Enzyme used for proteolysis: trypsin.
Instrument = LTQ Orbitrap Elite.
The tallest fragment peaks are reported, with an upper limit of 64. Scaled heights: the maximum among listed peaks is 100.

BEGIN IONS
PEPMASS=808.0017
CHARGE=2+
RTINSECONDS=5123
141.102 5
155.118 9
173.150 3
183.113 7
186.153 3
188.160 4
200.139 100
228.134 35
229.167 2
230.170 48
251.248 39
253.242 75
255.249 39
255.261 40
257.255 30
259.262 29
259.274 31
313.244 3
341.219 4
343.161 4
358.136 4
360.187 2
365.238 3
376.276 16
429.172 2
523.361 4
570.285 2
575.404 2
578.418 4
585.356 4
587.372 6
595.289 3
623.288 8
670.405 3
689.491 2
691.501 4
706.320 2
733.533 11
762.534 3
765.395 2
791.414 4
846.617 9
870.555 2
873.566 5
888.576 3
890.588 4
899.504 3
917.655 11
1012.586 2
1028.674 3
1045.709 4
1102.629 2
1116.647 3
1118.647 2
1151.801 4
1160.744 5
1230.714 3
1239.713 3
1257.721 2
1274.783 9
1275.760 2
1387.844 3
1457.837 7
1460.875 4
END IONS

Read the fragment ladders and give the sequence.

Precursor m/z = 808.0017, charge = 2+, neutral mass = 1613.989 Da.

Series: y; read from: C-terminus; start: water plus a proton (19.018):
y1 376.276: +357.258 = K(+229.16)
y2 733.533: +357.257 = K(+229.16)
y3 846.617: +113.084 = L/I
y4 917.655: +71.038 = A
y5 1045.709: +128.054 = Q
y6 1160.744: +115.035 = D
y7 1274.783: +114.039 = N
Final y -> MH+: 340.21 = a gap (residues unknown)

b series, read from the N-terminus, starting from a proton (1.007):
b2 228.134: +227.127 = tentatively A + R, or L/I + N, or Q + V, order unknown
b3 341.219: +113.085 = L/I
b5 570.285: +229.066 = tentatively D + N, order unknown

So far the sequence reads <gap 227.127>LNDQALK(tmt)K(tmt), with masses in place of the unread parts. Leu and Ile weigh the same, so both are written L.

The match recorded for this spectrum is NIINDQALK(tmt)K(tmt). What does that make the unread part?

NI accounts for the 227.127 gap (calc. 227.127).
Peptide mass: 1613.987 Da (calculated).

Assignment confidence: 99%
Ions assigned:
200.139: a(2)
228.134: b(2)
230.170: intact tag
341.219: b(3)
343.161: internal IND
358.136: internal NDQ
376.276: y(1)
429.172: internal NDQA
523.361: y(5) 2+
570.285: b(5)
733.533: y(2)
846.617: y(3)
917.655: y(4)
1045.709: y(5)
1160.744: y(6)
1274.783: y(7)